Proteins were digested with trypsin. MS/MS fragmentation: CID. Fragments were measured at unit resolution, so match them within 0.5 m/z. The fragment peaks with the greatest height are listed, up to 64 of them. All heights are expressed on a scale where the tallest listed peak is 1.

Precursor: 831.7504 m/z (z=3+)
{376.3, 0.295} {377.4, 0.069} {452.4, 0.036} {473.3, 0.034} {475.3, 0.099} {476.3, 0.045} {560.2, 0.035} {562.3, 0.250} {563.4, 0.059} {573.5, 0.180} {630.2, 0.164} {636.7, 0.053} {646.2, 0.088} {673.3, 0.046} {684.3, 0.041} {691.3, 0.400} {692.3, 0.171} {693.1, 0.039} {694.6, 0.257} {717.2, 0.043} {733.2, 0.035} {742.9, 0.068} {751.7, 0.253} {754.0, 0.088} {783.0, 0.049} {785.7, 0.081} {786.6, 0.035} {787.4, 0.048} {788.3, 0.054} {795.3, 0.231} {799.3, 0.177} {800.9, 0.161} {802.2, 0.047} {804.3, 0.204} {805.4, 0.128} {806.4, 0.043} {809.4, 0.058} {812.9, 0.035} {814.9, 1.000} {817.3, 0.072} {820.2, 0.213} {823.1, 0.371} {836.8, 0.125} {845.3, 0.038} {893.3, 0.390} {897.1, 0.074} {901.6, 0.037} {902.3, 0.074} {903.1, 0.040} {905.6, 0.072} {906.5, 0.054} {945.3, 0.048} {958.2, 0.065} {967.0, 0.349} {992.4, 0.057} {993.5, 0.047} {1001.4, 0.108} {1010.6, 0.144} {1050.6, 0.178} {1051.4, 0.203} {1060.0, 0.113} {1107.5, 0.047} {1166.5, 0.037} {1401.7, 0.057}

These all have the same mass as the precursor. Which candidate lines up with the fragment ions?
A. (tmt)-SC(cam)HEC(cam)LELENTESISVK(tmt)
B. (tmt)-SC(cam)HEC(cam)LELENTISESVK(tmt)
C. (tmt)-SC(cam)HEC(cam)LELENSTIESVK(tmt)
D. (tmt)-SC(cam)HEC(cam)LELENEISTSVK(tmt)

C; (tmt)-SC(cam)HEC(cam)LELENSTIESVK(tmt).

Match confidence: confident, 99%
Labelled peaks: [(691.3, "y4"), (893.3, "b13-H2O 2+ or b13-NH3 2+"), (376.3, "y1"), (694.6, "b9 2+"), (751.7, "b10 2+"), (562.3, "y3"), (795.3, "b11 2+"), (573.5, "b7 2+"), (1050.6, "b16-H2O 2+"), (692.3, "y4 isotope"), (630.2, "b8 2+"), (836.8, "b12-NH3 2+ or b12-H2O 2+"), (1001.4, "b15-NH3 2+ or b15-H2O 2+"), (475.3, "y2"), (785.7, "b11-H2O 2+"), (905.6, "y6"), (377.4, "y1 isotope"), (563.4, "y3 isotope"), (673.3, "y4-H2O"), (845.3, "b12 2+")]